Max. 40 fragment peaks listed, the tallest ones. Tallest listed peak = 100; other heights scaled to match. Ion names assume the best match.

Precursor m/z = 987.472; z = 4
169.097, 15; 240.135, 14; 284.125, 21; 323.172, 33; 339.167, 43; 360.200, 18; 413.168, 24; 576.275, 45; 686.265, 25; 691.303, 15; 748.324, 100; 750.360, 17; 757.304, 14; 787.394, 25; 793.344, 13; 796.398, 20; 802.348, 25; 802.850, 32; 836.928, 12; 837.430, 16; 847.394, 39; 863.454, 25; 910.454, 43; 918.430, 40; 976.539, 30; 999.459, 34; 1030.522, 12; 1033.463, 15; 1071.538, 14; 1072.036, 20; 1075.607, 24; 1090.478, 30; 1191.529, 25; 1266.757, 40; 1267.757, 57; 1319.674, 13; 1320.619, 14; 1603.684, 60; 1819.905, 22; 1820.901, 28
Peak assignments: 360.20 = y3 +GQR; 576.28 = y5 +SE; 691.30 = y6 +D; 748.32 = y7 +G; 847.39 = y8 +V; 918.43 = y9 +A; 1033.46 = y10 +D; 1090.48 = y11 +G; 1191.53 = y12 +T; 1603.68 = y16; 802.35 = y16++; 863.45 = b7; 976.54 = b8 +I; 1075.61 = b9 +V; 1319.67 = b11 +ED; 796.40 = b14++ +QGS; 1819.91 = b16 +VE; 910.45 = b16++; 793.34 = y16-H2O++; 787.39 = b14-H2O++; 836.93 = b15-H2O++; 1071.54 = b20-H2O++; 1072.04 = b20-NH3++; 169.10 = int PA; 240.14 = int PAA; 284.13 = int PGE; 413.17 = int PGEE; 802.85 = y16++ isotope; 837.43 = b15-H2O++ isotope; 1820.90 = b16 isotope
Likeliest peptide: ISHFQHLIVEDQGSVEPAATLAPGEETGDAVGDSEGQR
Probability: 90%
Other contenders: nothing close
Calculated mass: 3945.8617 Da; Explained intensity: 74%; Cleavages seen: 16 of 37; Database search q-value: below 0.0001; Neutral mass: 3945.859 Da

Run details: Species of origin: Toxoplasma gondii ME49. Bead-bound proteins boiled in reducing buffer, partly separated on 12% Bis-Tris gel, Coomassie-stained, excised, reduced, alkylated, trypsin-digested in gel; 2 h C18 nanoLC on Orbitrap Eclipse, data-dependent HCD MS2. Sample conditions: strain: ME49; extract: in-gel tryptic digest. For digestion, trypsin was used. MS/MS acquired on Orbitrap Eclipse.